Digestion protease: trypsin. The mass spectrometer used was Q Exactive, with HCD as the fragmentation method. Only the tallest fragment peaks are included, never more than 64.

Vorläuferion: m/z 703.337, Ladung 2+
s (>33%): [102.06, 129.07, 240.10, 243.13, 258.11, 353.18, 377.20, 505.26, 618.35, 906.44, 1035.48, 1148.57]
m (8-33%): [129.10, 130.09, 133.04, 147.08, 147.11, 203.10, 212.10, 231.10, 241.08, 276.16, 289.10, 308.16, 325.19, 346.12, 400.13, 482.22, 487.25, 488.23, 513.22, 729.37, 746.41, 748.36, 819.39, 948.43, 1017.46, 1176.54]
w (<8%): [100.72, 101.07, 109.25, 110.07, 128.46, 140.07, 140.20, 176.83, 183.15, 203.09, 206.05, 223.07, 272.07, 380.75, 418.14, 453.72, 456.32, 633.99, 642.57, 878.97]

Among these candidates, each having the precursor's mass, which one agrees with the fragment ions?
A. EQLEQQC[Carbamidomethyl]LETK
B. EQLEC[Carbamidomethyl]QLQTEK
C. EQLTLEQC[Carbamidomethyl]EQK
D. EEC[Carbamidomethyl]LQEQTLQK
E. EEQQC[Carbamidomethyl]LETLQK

Candidate B. Count the b and y ions that match: 7 for A, 11 for B, 4 for C, 2 for D and 2 for E.

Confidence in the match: high
Peak assignments: 147.11 is y1; 276.16 is y2; 377.20 is y3; 505.26 is y4; 618.35 is y5; 746.41 is y6; 906.44 is y7; 453.72 is y7²⁺; 1035.48 is y8; 1148.57 is y9; 258.11 is b2; 129.10 is y1-H2O; 130.09 is y1-NH3; 487.25 is y4-H2O; 488.23 is y4-NH3; 729.37 is y6-NH3; 1017.46 is y8-H2O; 240.10 is b2-H2O; 241.08 is b2-NH3; 353.18 is b3-H2O; 482.22 is b4-H2O; 102.06 is a1; 203.10 is int. TE-CO; 231.10 is int. TE; 243.13 is int. LE; 289.10 is int. C[Carbamidomethyl]Q; 400.13 is int. EC[Carbamidomethyl]Q-H2O; 418.14 is int. EC[Carbamidomethyl]Q; 101.07 is imm Q; 133.04 is imm C(cam)